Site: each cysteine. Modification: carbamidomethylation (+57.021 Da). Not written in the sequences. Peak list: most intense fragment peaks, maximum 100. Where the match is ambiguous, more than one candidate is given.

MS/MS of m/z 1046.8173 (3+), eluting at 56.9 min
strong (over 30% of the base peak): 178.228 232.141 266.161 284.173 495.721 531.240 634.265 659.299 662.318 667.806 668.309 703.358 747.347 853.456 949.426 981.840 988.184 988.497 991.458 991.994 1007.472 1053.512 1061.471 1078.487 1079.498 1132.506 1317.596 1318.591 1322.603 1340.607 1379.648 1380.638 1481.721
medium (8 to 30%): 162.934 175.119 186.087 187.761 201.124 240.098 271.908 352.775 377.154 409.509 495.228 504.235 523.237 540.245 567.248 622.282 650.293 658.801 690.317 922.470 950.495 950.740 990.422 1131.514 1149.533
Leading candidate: QQHEQLNEAAQGILTGPGDMS[Phospho]PSASQVHK (probable)
Formula: C127H205N40O49PS
Calculated mass: 3137.4237 Da
Matched intensity: 58%
From protein: Microtubule-actin cross-linking factor 1, isoforms 1/2/3/4 (Macf1, Q9QXZ0)
Protein's organism: Mus musculus
Precursor neutral mass: 3137.430 Da
Residues whose order the peaks leave open: Q1-E8, Q11-G12, I13-S21, P22-V27, H28-K29
Ions assigned: 659.30 -> b12-NH3++; 853.46 -> y8; 1132.51 -> b10-NH3; 284.17 -> y2; 1061.47 -> b9-NH3; 634.27 -> b5-NH3; 1053.51 -> y10-H3PO4; 1322.60 -> y13-H3PO4; 668.31 -> b12++ isotope; 266.16 -> y2-H2O; 1078.49 -> b9; 667.81 -> b12++; 1007.47 -> b8; 1379.65 -> y14-H3PO4; 531.24 -> b9-NH3++; 1318.59 -> b12-NH3 isotope; 1317.60 -> b12-NH3; 747.35 -> b6-NH3; 495.72 -> b8-NH3++; 1149.53 -> b10; 990.42 -> b8-NH3; 1131.51 -> b10-H2O; 495.23 -> b8-H2O++; 186.09 -> int QG; 690.32 -> y14-H3PO4++; 658.80 -> b12-H2O++; 922.47 -> y9-H3PO4; 504.24 -> b8++; 240.10 -> b2-NH3; 567.25 -> y10-H2O++; 377.15 -> b3-NH3

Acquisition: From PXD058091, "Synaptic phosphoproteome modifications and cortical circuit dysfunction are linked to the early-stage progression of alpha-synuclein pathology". Sample: Mus musculus. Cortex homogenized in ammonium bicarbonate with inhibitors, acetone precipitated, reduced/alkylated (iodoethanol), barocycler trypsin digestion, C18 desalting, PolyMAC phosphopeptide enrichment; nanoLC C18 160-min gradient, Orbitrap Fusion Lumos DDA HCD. Experimental condition: strain: C57; material: sensorimotor cortex homogenate; treatment: alpha-synuclein preformed fibrils; time: 3 months post-injection; extract: phosphopeptide enrichment (PolyMAC). Digestion enzyme: trypsin. Spectra were acquired by HCD fragmentation; the instrument was Orbitrap Fusion Lumos.